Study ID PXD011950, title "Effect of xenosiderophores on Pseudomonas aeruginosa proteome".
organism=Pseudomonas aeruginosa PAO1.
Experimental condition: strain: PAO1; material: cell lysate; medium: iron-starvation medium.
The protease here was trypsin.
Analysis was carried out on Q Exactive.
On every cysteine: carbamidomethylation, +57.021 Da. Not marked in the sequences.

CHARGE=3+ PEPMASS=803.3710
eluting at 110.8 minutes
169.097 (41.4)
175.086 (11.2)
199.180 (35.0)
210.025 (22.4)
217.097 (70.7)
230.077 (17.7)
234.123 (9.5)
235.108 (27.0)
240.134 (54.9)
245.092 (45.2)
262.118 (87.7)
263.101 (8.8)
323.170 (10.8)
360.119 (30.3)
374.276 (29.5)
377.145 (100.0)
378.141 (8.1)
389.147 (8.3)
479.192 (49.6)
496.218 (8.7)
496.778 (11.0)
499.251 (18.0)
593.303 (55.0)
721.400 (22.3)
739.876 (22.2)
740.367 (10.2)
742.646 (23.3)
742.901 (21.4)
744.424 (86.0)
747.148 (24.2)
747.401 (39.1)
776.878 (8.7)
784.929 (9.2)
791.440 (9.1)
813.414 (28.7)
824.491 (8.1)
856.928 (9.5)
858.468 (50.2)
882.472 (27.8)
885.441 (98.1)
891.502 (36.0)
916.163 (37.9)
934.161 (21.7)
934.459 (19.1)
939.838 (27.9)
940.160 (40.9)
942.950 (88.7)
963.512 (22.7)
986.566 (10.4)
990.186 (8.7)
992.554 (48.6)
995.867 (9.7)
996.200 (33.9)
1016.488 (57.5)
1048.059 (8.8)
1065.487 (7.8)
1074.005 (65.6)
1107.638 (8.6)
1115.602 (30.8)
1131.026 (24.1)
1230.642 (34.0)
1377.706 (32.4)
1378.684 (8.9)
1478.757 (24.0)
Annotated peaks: 374.276 is y3 +KVK, 744.424 is y7, 858.468 is y8 +N, 986.566 is y9 +K, 1115.602 is y10 +E, 1230.642 is y11 +D, 1377.706 is y12 +F, 1478.757 is y13 +T, 739.876 is y13(2+), 813.414 is y14(2+) +F, 856.928 is y15(2+) +S, 885.441 is y16(2+) +G, 942.950 is y17(2+) +D, 1016.488 is y18(2+) +F, 1074.005 is y19(2+) +D, 1131.026 is y20(2+) +N, 262.118 is b2 +FN, 377.145 is b3 +D, 1065.487 is y19-NH3(2+), 245.092 is b2-NH3, 360.119 is b3-NH3, 234.123 is a2, 217.097 is internal SF-H2O, 230.077 is internal ND, 235.108 is internal SF, 263.101 is internal DF, 499.251 is internal PSADK
Peptide: FNDFDGSFTFDEKNPSADKVK (99%)
Molecular formula: C108H154N26O37 | Mass error: -2.3 ppm | Intensity explained: 57% | Bonds covered: 15 of 20 | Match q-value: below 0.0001 | Source protein: UPF0312 protein PA0423 (PA0423, Q9I690)